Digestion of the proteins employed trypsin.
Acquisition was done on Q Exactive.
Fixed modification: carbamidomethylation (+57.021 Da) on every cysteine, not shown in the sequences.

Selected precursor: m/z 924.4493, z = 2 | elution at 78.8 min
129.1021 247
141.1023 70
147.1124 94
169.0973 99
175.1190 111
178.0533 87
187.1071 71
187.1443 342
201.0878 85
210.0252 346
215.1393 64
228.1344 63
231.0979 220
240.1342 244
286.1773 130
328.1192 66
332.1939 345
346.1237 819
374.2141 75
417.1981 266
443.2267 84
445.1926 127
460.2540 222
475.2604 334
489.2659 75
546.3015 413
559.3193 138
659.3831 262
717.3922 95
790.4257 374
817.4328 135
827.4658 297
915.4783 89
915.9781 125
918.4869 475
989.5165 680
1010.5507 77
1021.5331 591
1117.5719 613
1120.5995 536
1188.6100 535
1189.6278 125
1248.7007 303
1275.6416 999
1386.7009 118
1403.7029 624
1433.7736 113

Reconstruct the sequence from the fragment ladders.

Converting the precursor at m/z 924.4493 (2+) to neutral mass gives 1846.884 Da.

Series: y; read from: C-terminus; start: water plus a proton (19.018):
y1 175.1190: +156.1012 = R
y3 374.2141: +199.0951 = a gap (could be A + Q, in either order)
y4 475.2604: +101.0463 = T
y5 546.3015: +71.0411 = A
y6 659.3831: +113.0816 = L/I
y7 790.4257: +131.0426 = M
y8 918.4869: +128.0612 = Q
y9 989.5165: +71.0296 = A
y10 1117.5719: +128.0554 = Q
y11 1188.6100: +71.0381 = A
y12 1275.6416: +87.0316 = S
y13 1403.7029: +128.0613 = Q
Last y -> MH+ (whole peptide): 444.19 = residues left unassigned

We read the b series from the N-terminus, starting from a proton (1.007):
b2 231.0979: +230.0906 = a gap (could be E + T, or M + V, in either order)
b3 346.1237: +115.0258 = D
b4 445.1926: +99.0689 = V

Reading, N- to C-terminus: [gap 230.0906]DVQSAQAQMLAT[gap 199.0951]R (unresolved stretches are given as masses). I and L are not distinguished.

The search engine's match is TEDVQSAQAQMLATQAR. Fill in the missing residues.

230.0906: TE, 230.090 by calculation
199.0951: QA, 199.096 by calculation
Peptide mass: 1846.884 Da (calculated).

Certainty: confident, 99%
Marked peaks:
| m/z | ion |
|---|---|
| 175.1190 | y1 |
| 228.1344 | int VQ |
| 231.0979 | b2 |
| 328.1192 | b3-H2O |
| 346.1237 | b3 |
| 374.2141 | y3 |
| 417.1981 | a4 |
| 445.1926 | b4 |
| 475.2604 | y4 |
| 546.3015 | y5 |
| 659.3831 | y6 |
| 790.4257 | y7 |
| 918.4869 | y8 |
| 989.5165 | y9 |
| 1117.5719 | y10 |
| 1188.6100 | y11 |
| 1275.6416 | y12 |
| 1403.7029 | y13 |
Likely also present: TLAEGQKVSFEVVQGQK (2+), giving y1 147.1124, b2 215.1393, b3 286.1773, y3 332.1939, y4 460.2540, y5 559.3193, b8 827.4658, y9 1021.5331, y10 1120.5995, y11 1248.7007, y13 1433.7736